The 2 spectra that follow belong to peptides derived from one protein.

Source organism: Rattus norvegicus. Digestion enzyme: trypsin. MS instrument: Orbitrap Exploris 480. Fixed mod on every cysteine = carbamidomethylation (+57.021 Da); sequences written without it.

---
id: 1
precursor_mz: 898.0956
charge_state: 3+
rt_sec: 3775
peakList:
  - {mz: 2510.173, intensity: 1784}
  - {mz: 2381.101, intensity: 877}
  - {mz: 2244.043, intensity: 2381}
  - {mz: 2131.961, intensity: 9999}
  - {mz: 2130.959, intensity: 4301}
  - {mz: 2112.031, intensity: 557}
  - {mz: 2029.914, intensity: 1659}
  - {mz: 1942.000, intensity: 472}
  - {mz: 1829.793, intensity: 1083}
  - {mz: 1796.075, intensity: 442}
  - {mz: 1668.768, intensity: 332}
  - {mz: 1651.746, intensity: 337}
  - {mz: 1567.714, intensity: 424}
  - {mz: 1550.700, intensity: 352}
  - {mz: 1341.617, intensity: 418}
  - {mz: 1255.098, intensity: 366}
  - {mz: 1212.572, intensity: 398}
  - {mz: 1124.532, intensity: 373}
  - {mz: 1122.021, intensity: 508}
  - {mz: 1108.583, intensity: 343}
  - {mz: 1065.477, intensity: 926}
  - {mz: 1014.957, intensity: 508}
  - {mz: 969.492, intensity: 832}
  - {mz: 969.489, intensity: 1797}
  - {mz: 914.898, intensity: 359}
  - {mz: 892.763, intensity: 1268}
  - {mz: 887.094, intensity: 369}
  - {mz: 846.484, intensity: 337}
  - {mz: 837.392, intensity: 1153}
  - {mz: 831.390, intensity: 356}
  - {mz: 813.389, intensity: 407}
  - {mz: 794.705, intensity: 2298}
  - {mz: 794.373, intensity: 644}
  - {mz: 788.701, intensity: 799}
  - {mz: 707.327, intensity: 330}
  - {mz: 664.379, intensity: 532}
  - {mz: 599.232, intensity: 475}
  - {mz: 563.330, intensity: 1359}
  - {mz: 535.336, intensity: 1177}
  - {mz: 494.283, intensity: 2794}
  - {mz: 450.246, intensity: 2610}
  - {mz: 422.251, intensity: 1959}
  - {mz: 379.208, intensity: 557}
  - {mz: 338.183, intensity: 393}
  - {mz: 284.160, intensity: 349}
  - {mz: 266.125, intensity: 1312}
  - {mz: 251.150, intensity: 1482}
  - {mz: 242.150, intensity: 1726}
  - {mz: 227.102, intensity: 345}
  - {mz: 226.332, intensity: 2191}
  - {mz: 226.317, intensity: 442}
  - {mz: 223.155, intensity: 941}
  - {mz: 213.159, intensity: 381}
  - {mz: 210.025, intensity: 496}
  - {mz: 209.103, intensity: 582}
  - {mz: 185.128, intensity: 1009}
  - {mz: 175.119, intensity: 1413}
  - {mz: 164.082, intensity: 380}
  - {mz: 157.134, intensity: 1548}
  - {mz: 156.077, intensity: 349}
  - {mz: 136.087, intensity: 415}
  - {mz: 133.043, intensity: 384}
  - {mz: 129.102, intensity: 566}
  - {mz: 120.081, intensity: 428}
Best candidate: ALGAHLTSICTPEEQDFVNDRYR [99%]
Peak identities:
m/z 120.081: imm F
m/z 133.043: imm C(cam)
m/z 157.134: a2
m/z 175.119: y1
m/z 185.128: b2
m/z 242.150: b3
m/z 266.125: internal GAH
m/z 338.183: y2
m/z 379.208: internal LGAH
m/z 422.251: a5
m/z 450.246: b5
m/z 494.283: y3
m/z 535.336: a6
m/z 563.330: b6
m/z 599.232: internal PEEQD
m/z 664.379: b7
m/z 846.484: b9-H2O
m/z 914.898: y14++
m/z 969.489: y7
m/z 1014.957: y16++
m/z 1065.477: y17++
m/z 1122.021: y18++
m/z 1212.572: y9
m/z 1341.617: y10
m/z 1550.700: y12-NH3
m/z 1567.714: y12
m/z 1651.746: y13-NH3
m/z 1668.768: y13

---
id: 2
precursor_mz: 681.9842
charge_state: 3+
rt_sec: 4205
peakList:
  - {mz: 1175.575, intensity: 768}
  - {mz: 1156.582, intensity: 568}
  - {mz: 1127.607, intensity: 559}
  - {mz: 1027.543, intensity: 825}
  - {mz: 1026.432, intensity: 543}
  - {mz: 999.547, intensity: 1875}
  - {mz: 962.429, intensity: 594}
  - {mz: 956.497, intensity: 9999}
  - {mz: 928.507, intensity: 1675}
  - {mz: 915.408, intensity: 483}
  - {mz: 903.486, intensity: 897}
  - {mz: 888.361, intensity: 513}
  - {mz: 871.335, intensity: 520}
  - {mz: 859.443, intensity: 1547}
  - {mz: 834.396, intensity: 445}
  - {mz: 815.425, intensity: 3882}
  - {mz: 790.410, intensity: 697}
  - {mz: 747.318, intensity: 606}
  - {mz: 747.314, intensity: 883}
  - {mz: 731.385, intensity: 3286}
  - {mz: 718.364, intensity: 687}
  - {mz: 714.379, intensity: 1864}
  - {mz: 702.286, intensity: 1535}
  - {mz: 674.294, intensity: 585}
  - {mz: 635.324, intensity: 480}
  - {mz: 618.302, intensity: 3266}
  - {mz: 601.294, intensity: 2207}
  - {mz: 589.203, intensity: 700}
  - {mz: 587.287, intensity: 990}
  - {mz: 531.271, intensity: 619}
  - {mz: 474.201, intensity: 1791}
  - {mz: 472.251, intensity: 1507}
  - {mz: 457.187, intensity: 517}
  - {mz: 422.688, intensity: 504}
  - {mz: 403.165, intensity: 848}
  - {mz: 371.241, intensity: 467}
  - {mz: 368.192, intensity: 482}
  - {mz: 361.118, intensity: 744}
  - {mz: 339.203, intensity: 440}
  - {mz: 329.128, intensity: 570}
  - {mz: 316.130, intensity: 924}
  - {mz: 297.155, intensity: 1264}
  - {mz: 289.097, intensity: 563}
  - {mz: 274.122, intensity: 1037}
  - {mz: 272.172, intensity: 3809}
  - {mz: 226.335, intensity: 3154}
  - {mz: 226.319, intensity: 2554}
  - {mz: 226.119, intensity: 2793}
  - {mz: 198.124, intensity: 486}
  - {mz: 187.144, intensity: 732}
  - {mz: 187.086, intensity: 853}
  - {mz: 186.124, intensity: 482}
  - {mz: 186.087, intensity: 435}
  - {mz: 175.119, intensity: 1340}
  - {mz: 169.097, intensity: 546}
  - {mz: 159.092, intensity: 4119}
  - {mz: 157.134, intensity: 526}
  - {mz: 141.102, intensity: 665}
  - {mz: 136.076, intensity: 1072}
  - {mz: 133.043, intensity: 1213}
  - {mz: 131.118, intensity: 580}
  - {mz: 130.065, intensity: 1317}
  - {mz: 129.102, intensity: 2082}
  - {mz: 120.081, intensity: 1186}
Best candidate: CQENGLWEAPQISCVPR [99%]
Peak identities:
m/z 133.043: a1
m/z 141.102: internal AP-CO
m/z 159.092: imm W
m/z 169.097: internal AP
m/z 175.119: y1
m/z 186.124: y3++
m/z 198.124: internal PQ-CO
m/z 226.119: internal PQ
m/z 272.172: y2
m/z 289.097: b2
m/z 297.155: internal APQ
m/z 316.130: internal WE
m/z 339.203: internal PQI
m/z 371.241: y3
m/z 531.271: y4
m/z 589.203: b5
m/z 618.302: y5
m/z 674.294: a6
m/z 702.286: b6
m/z 731.385: y6
m/z 859.443: y7
m/z 871.335: b7-NH3
m/z 888.361: b7
m/z 956.497: y8
m/z 1027.543: y9
m/z 1156.582: y10

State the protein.
Brevican core protein (Bcan, P55068).

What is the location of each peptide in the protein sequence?
ALGAHLTSICTPEEQDFVNDRYR (694-716), CQENGLWEAPQISCVPR (834-850).

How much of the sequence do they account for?
The covered part amounts to 40 of 883 residues (5%).